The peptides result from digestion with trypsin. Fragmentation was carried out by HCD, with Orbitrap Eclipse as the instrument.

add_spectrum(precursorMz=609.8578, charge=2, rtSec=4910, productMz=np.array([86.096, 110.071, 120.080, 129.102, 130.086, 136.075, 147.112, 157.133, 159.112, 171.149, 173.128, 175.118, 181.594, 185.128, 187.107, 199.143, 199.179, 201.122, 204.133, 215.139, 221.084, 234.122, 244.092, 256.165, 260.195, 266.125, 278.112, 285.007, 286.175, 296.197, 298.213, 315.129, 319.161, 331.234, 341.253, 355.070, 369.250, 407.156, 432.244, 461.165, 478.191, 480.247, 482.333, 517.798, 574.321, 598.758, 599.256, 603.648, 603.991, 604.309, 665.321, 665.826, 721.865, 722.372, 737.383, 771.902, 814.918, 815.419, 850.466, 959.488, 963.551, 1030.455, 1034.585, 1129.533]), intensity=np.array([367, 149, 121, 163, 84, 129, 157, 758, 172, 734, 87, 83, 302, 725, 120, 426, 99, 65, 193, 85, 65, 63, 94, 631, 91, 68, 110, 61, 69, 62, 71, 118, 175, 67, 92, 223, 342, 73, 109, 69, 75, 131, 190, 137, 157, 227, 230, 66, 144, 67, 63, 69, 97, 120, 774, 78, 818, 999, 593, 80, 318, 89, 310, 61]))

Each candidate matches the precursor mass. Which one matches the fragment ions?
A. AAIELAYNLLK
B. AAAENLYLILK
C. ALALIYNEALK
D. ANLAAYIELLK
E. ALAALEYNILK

Choice C (ALALIYNEALK).

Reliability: very high
What each peak is: 737.383 (y6) | 157.133 (a2) | 185.128 (b2) | 256.165 (b3) | 850.466 (y7) | 86.096 (L/I immonium) | 369.250 (b4) | 963.551 (y8) | 1034.585 (y9) | 482.333 (b5) | 129.102 (y1-H2O) | 147.112 (y1) | 574.321 (y5) | 517.798 (y9++) | 136.075 (Y immonium) | 315.129 (NEA internal) | 278.112 (YN internal) | 244.092 (NE internal) | 341.253 (a4) | 260.195 (y2) | 130.086 (y1-NH3) | 478.191 (YNEA internal) | 407.156 (YNE internal) | 298.213 (LAL internal) | 331.234 (y3)